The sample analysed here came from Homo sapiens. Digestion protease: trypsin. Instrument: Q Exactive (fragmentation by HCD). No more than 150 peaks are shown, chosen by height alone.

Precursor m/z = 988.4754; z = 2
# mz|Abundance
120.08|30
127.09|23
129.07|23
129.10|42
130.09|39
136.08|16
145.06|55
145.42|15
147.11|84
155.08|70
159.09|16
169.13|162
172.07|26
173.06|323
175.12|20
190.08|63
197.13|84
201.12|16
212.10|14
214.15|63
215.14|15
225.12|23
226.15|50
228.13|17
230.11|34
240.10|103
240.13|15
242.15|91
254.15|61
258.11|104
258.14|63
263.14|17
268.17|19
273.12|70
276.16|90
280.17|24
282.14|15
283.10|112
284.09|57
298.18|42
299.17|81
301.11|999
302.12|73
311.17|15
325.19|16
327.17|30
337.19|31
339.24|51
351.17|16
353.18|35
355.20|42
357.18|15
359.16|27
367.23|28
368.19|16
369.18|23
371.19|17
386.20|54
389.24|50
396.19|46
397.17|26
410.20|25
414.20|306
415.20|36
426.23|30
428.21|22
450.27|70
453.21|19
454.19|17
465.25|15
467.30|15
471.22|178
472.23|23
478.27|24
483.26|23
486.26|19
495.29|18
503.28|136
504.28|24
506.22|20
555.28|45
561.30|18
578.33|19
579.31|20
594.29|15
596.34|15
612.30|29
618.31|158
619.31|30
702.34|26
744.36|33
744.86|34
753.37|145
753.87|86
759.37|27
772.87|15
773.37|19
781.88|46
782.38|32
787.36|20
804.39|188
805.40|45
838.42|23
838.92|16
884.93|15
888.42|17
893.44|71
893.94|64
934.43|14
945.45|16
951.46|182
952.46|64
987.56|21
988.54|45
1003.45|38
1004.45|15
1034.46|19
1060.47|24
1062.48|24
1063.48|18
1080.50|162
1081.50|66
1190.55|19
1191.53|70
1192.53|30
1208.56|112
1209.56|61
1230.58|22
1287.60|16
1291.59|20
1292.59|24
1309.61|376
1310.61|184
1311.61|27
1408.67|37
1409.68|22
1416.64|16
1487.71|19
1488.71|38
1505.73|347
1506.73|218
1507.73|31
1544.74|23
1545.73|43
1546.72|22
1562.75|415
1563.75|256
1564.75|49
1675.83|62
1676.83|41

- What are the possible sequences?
  (+43.01)-EQLGPVTQEFWDNLEK
Match probability: 0.85

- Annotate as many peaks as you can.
  120.08 [Imm-F] | 127.09 [internal GP-28] | 129.10 [y1-18] | 130.09 [y1-17] | 145.06 [a1] | 147.11 [y1] | 155.08 [internal GP] | 159.09 [Imm-W] | 169.13 [internal PV-28] | 173.06 [b1] | 197.13 [internal PV] | 201.12 [internal VT] | 212.10 [internal TQ-18] | 214.15 [internal QL-28] | 228.13 [internal NL] | 230.11 [internal TQ] | 240.10 [internal QE-18] | 242.15 [internal QL] | 254.15 [internal GPV] | 258.11 [internal QE] | 258.14 [y2-18] | 268.17 [internal LGP] | 273.12 [a2] | 276.16 [y2] | 280.17 [internal PVT-18] | 283.10 [b2-18] | 284.09 [b2-17] | 298.18 [internal PVT] | 299.17 [internal QLG] | 301.11 [b2] | 302.12 [b2 isotope] | 355.20 [internal GPVT] | 357.18 [internal NLE] | 359.16 [internal TQE] | 367.23 [internal LGPV] | 386.20 [a3] | 389.24 [y3] | 396.19 [b3-18] | 397.17 [b3-17] | 414.20 [b3] | 415.20 [b3 isotope] | 426.23 [internal PVTQ] | 453.21 [b4-18] | 454.19 [b4-17] | 471.22 [b4] | 472.23 [b4 isotope] | 486.26 [y4-17] | 503.28 [y4] | 504.28 [y4 isotope] | 506.22 [internal TQEF] | 555.28 [internal PVTQE] | 618.31 [y5] | 619.31 [y5 isotope] | 702.34 [internal PVTQEF] | 744.36 [y12-18^2] | 744.86 [y12-17^2] | 753.37 [y12^2] | 753.87 [y12^2 isotope] | 772.87 [y13-18^2] | 773.37 [y13-17^2] | 781.88 [y13^2] | 782.38 [y13^2 isotope] | 787.36 [y6-17] | 804.39 [y6] | 805.40 [y6 isotope] | 838.42 [y14^2] | 838.92 [y14^2 isotope] | 893.44 [y15-18^2] | 893.94 [y15-18^2 isotope] | 934.43 [y7-17] | 951.46 [y7] | 952.46 [y7 isotope] | 1062.48 [y8-18] | 1063.48 [y8-18 isotope] | 1080.50 [y8] | 1081.50 [y8 isotope] | 1190.55 [y9-18] | 1191.53 [y9-17] | 1192.53 [y9-17 isotope] | 1208.56 [y9] | 1209.56 [y9 isotope] | 1291.59 [y10-18] | 1292.59 [y10-17] | 1309.61 [y10] | 1310.61 [y10 isotope] | 1311.61 [y10 2nd isotope] | 1408.67 [y11] | 1409.68 [y11 isotope] | 1487.71 [y12-18] | 1488.71 [y12-17] | 1505.73 [y12] | 1506.73 [y12 isotope] | 1507.73 [y12 2nd isotope] | 1544.74 [y13-18] | 1545.73 [y13-17] | 1546.72 [y13-17 isotope] | 1562.75 [y13] | 1563.75 [y13 isotope] | 1564.75 [y13 2nd isotope] | 1675.83 [y14] | 1676.83 [y14 isotope]

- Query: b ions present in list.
  b1, b2, b3 and b4.

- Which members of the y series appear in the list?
  y1, y2, y3, y4, y5, y6, y7, y8, y9, y10, y11, y12, y13 and y14.

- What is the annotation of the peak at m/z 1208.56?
  The peak at m/z 1208.56 belongs to y9, i.e. the last 9 residues (QEFWDNLEK), charge 1+.